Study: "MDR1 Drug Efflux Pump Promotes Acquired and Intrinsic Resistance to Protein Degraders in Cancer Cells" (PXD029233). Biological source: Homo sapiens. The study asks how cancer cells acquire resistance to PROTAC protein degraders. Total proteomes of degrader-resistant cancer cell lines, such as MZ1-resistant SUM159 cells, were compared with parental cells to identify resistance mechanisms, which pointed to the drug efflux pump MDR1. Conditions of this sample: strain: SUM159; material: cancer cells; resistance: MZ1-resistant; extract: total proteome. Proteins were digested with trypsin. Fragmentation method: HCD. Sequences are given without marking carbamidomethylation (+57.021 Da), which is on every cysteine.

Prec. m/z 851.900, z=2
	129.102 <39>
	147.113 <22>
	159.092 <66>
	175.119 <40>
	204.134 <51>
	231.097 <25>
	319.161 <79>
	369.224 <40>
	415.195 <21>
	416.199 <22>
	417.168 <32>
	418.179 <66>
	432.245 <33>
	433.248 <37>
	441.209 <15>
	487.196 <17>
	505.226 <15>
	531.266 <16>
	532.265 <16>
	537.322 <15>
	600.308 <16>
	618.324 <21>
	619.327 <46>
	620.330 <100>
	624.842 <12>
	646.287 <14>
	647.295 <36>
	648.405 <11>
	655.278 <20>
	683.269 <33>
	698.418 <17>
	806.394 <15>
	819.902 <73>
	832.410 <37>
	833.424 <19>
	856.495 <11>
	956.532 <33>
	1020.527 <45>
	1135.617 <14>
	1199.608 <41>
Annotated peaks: 175.119 (y1) | 1020.527 (y9) | 683.269 (b7) | 956.532 (y9-CH4SO) | 655.278 (a7) | 819.902 (parent-CH4SO^2)
Peptide matches: {"SGEGSQHPFGAM[Oxidation]NIVR": "60%", "anything else": "40%"}